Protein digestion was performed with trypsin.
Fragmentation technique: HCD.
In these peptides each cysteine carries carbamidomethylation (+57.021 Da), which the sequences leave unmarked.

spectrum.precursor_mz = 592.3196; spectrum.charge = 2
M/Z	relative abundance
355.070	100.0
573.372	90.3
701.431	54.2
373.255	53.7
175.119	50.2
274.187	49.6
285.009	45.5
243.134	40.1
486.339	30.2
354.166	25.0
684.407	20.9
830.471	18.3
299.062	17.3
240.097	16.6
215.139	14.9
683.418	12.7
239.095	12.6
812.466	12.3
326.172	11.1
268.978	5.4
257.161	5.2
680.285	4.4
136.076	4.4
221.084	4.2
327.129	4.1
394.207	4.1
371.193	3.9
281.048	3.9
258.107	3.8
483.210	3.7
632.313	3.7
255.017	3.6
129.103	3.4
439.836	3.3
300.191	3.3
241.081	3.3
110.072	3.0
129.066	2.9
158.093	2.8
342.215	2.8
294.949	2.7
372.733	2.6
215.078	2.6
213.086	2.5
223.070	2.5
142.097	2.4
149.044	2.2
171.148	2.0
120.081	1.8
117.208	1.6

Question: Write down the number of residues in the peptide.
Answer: Its length is 10 residues.

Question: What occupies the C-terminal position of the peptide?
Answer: That is arginine (R).

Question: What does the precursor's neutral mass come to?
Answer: With 1.00728 as the proton mass, (m/z − 1.00728) × 2 = 1182.625 Da.

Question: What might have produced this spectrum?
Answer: [Gln->pyro-Glu]-QELEQSLVVR
Estimated confidence: 99%

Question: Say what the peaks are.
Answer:
- 158.09: y1-NH3+
- 175.12: y1+
- 213.09: a2+
- 215.14: internal-EL-CO
- 223.07: b2-H2O+
- 240.10: internal-EQ-H2O
- 241.08: b2+
- 243.13: internal-EL
- 257.16: y2-NH3+
- 258.11: internal-EQ
- 274.19: y2+
- 300.19: internal-SLV
- 326.17: a3+
- 342.22: y6-H2O++
- 354.17: b3+
- 371.19: internal-LEQ
- 373.26: y3+
- 483.21: b4+
- 486.34: y4+
- 573.37: y5+
- 680.29: b6-H2O+
- 683.42: y6-H2O+
- 684.41: y6-NH3+
- 701.43: y6+
- 812.47: y7-H2O+
- 830.47: y7+

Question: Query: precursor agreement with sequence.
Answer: Using the theoretical m/z of 592.3195, one obtains an error of +0.2 ppm.